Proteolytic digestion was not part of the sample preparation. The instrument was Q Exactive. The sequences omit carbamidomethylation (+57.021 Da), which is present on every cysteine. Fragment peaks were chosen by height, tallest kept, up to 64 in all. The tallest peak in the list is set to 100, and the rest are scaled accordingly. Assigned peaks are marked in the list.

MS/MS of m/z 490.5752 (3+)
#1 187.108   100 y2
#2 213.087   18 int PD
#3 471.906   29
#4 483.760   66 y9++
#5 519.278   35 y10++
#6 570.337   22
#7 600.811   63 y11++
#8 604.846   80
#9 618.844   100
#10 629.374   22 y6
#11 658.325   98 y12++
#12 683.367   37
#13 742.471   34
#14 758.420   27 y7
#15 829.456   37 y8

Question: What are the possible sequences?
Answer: GPDYAHAEARKSPA
Posterior probability: 99%
Could also be: nothing close

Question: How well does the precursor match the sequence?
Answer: Theoretical m/z 490.5759; mass error -1.4 ppm.

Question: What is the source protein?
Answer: Inositol hexakisphosphate and diphosphoinositol-pentakisphosphate kinase 1 (Ppip5k1, A2ARP1, Mus musculus), residues 264 to 277; the same sequence is also encoded elsewhere (other genes: 1).

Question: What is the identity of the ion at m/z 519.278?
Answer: The ion observed at m/z 519.278 is y10++. It represents the last 10 residues (AHAEARKSPA), charge 2+.

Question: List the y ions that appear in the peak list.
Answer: y2, y6, y7, y8, y9, y10, y11 and y12.